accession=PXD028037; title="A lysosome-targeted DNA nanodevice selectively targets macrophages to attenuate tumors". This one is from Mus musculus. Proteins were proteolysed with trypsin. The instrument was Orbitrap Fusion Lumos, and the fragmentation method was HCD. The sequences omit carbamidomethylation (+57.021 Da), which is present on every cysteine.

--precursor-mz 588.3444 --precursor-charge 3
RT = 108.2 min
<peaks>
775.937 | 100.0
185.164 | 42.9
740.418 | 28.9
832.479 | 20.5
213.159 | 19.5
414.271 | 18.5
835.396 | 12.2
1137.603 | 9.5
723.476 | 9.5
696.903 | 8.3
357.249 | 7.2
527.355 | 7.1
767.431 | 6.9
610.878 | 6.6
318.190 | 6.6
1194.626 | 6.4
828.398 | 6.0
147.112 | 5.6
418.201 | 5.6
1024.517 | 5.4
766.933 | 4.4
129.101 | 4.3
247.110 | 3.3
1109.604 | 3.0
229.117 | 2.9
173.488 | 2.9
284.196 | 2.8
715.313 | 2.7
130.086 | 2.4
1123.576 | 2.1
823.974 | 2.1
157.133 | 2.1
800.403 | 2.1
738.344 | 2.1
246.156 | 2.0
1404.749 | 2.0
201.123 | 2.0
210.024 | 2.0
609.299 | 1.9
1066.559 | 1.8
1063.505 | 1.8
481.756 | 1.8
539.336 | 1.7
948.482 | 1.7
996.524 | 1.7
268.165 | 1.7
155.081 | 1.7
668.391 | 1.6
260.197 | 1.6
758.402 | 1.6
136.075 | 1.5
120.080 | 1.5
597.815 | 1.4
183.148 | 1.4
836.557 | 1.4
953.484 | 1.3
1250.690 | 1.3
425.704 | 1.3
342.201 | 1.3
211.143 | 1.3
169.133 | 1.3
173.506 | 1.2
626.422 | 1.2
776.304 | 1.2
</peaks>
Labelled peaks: 147.112 = y1 +K; 260.197 = y2 +L; 357.249 = y3 +P; 414.271 = y4 +G; 527.355 = y5 +I; 626.422 = y6 +V; 723.476 = y7 +P; 836.557 = y8 +I; 610.878 = y11^2 +NNR; 668.391 = y12^2 +D; 696.903 = y13^2 +G; 740.418 = y14^2 +S; 775.937 = y15^2 +A; 832.479 = y16^2 +L; 213.159 = b2 +VL; 284.196 = b3 +A; 1137.603 = b11; 129.101 = y1-H2O; 130.086 = y1-NH3; 766.933 = y15-H2O^2; 767.431 = y15-NH3^2; 823.974 = y16-NH3^2; 185.164 = a2; 1109.604 = a11; 155.081 = internal GP; 183.148 = internal IP-CO; 211.143 = internal IP; 268.165 = internal IGP
Sequence: VLASGDNNRIPVIGPLK
Confidence in the match: very strong
PTMs: none
Molecular formula: C78H135N23O23
Explained intensity: 77%
From protein: Lysosomal phospholipase A and acyltransferase (Pla2g15, Q8VEB4)
Residues: 239-255
Measured neutral mass: 1762.011 Da
Stretches of unproven order: N7-R9